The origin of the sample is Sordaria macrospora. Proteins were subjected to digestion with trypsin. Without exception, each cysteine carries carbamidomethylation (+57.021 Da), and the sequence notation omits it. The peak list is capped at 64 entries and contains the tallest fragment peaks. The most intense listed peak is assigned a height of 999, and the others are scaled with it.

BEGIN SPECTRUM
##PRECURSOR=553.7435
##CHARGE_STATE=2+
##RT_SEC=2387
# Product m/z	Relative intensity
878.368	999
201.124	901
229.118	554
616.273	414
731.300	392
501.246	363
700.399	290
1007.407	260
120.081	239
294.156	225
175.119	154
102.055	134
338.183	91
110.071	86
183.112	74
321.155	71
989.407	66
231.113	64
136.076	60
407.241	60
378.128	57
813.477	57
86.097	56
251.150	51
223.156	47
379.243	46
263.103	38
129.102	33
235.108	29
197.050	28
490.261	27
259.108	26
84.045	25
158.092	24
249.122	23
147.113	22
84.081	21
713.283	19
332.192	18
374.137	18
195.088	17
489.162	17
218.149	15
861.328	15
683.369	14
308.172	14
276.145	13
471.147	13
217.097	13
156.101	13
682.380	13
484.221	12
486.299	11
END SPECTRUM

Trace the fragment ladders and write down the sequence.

Converting the precursor at m/z 553.7435 (2+) to neutral mass gives 1105.472 Da.

We read the y series from the C-terminus, starting from water plus a proton (19.018):
y1 175.119: +156.101 = R
y2 338.183: +163.064 = Y
y3 501.246: +163.063 = Y
y4 616.273: +115.027 = D
y5 731.300: +115.027 = D
y6 878.368: +147.068 = F
y7 1007.407: +129.039 = E
What is left from the last y ion to MH+: 99.07 = V

The assignment is VEFDDYYR, and calculation gives its mass as 1105.472 Da.

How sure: near certain
Fragment ions: 84.045: Imm-E-H2O | 102.055: Imm-E | 120.081: Imm-F | 136.076: Imm-Y | 158.092: y1-NH3+ | 175.119: y1+ | 201.124: a2+ | 229.118: b2+ | 235.108: internal FD-CO | 263.103: internal FD | 321.155: y2-NH3+ | 338.183: y2+ | 378.128: internal FDD | 484.221: y3-NH3+ | 501.246: y3+ | 616.273: y4+ | 713.283: y5-H2O+ | 731.300: y5+ | 878.368: y6+ | 989.407: y7-H2O+ | 1007.407: y7+